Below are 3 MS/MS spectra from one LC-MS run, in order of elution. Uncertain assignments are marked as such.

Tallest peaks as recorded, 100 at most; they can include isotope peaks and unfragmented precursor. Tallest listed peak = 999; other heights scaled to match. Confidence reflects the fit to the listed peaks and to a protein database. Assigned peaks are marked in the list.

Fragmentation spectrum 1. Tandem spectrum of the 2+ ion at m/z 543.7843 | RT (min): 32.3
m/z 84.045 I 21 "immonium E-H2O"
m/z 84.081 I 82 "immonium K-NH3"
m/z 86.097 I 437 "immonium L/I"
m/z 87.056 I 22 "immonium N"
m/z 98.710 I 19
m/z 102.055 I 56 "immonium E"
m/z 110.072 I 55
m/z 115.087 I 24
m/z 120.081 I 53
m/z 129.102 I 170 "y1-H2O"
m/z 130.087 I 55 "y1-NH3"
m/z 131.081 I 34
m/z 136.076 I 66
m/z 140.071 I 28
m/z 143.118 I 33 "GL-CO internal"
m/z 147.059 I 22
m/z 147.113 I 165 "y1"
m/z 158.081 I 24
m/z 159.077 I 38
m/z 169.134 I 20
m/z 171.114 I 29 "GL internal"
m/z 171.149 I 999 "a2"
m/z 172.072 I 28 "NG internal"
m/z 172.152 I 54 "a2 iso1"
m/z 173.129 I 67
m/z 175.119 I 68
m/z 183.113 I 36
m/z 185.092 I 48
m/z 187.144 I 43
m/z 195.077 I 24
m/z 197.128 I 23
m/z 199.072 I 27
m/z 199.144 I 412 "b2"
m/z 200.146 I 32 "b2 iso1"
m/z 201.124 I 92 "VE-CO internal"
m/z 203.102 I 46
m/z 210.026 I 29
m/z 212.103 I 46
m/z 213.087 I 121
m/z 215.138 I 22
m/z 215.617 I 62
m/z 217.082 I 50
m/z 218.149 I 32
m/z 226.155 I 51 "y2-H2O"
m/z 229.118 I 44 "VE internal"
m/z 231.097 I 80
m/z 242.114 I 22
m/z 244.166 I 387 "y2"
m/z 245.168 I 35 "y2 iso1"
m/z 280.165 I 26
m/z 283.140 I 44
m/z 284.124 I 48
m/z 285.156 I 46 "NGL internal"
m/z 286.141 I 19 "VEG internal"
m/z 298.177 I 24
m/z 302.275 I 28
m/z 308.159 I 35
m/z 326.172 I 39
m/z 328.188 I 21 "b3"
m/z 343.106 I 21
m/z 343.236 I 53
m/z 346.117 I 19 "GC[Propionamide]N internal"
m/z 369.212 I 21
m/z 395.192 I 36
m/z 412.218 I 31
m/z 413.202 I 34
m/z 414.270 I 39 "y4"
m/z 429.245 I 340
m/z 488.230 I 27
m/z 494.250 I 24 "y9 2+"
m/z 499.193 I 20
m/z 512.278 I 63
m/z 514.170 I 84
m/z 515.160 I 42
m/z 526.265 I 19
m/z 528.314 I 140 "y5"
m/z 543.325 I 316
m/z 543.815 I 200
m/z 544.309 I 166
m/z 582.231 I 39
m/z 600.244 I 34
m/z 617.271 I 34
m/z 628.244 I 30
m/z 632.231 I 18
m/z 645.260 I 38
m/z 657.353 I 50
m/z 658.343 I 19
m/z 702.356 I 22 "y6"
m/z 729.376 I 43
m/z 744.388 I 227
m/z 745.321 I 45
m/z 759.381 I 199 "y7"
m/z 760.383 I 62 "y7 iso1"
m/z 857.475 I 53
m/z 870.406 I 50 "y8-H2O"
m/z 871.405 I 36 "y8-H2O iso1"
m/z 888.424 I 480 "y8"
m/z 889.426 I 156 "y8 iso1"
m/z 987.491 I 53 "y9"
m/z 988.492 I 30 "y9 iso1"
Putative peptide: VVEGC[Propionamide]NGLPK 0.90
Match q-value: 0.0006

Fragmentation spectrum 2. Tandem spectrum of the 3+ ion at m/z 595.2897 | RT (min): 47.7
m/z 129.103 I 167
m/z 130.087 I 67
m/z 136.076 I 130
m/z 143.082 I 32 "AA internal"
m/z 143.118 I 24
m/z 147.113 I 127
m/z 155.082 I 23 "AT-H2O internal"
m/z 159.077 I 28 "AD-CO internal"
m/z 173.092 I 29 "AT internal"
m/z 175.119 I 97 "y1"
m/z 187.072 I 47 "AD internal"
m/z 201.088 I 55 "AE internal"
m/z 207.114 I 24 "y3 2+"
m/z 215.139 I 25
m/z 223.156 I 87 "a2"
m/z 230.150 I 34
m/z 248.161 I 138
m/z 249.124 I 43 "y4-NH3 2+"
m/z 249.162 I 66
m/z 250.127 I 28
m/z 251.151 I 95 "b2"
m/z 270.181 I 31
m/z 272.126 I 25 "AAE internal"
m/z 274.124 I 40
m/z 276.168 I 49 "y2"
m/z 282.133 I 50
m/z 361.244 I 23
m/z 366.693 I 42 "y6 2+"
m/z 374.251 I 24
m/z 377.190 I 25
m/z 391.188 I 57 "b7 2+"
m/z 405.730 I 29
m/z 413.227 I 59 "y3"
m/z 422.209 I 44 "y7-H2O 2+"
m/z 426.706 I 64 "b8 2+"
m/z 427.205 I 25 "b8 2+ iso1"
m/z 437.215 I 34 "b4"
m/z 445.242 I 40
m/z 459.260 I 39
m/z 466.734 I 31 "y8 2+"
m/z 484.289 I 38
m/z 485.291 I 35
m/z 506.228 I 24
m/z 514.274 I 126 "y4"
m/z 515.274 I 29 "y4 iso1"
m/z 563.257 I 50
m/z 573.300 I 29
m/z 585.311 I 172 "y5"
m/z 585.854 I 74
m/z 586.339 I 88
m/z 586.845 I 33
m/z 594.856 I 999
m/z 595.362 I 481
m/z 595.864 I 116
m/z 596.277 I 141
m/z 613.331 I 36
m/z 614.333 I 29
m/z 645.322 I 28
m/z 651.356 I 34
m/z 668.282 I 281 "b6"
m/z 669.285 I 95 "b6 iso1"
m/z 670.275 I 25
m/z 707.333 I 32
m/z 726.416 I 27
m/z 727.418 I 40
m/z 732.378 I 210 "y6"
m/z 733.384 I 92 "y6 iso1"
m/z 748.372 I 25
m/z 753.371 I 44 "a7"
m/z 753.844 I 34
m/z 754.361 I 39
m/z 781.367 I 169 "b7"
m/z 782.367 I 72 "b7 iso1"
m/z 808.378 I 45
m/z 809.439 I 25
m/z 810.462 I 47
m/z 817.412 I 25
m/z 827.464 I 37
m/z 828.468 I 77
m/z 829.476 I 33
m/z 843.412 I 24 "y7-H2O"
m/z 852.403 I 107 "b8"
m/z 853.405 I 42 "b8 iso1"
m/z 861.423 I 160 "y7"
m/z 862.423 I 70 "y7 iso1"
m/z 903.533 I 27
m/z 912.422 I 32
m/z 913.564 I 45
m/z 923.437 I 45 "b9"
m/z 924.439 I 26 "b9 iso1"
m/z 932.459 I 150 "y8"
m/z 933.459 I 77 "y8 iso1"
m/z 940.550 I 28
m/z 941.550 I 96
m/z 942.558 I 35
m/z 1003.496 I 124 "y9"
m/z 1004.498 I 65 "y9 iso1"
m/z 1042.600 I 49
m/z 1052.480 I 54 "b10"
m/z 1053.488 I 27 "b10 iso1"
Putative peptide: HLADC[Propionamide]GLAAEFATHTR 0.75

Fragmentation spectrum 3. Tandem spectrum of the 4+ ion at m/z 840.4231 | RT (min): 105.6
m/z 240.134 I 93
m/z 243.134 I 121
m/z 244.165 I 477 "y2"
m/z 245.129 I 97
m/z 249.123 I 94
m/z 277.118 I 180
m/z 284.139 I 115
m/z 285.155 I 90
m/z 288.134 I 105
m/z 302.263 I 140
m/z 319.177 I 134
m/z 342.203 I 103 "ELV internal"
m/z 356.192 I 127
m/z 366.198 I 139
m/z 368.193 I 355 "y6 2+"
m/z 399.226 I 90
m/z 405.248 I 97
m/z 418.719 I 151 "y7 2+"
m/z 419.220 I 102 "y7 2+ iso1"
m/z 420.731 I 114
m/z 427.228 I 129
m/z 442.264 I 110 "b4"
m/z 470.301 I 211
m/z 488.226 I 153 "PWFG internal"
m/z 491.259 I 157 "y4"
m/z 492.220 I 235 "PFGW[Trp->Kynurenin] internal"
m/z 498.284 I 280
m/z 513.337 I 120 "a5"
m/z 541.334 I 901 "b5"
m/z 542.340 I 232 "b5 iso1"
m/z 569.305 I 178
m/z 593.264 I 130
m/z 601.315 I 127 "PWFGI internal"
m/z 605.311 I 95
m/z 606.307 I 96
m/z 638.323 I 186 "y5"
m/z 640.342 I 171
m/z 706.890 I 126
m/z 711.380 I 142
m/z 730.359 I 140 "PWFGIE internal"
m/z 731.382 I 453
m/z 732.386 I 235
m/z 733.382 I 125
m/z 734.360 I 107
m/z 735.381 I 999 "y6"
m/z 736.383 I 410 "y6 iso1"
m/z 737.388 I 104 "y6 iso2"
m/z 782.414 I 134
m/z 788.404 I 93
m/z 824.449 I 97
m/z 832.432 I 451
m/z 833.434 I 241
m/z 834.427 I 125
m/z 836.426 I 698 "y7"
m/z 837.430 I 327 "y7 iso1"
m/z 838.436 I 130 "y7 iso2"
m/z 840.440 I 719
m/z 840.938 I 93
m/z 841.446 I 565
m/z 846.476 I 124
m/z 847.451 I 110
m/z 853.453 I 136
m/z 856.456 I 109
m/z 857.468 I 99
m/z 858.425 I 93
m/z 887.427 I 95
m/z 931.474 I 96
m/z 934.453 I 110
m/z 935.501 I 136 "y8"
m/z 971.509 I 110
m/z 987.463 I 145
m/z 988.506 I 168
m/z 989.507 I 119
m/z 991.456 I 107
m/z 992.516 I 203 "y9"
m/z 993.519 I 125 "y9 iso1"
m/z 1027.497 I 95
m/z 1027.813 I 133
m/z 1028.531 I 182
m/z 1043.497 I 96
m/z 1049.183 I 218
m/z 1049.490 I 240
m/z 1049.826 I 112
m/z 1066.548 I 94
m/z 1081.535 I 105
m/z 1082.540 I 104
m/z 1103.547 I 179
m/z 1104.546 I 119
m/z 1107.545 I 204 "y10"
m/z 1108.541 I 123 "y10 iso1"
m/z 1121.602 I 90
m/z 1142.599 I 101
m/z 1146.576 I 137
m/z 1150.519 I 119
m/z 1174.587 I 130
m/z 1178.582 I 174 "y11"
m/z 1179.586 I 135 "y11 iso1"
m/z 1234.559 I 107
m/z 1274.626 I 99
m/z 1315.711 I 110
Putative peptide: AKELVPWFGIEQEYTLFEADGVTPFGW[Trp->Kynurenin]PK 0.85
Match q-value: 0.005

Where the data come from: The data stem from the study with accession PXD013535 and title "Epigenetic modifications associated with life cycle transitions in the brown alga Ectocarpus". Biological source: Ectocarpus siliculosus. The sample: strain: Ec32; material: histones from isolated nuclei; extract: acid-extracted histones, SDS-PAGE gel band, protease digest. Digestion: trypsin. Acquisition: HCD on Q Exactive HF-X.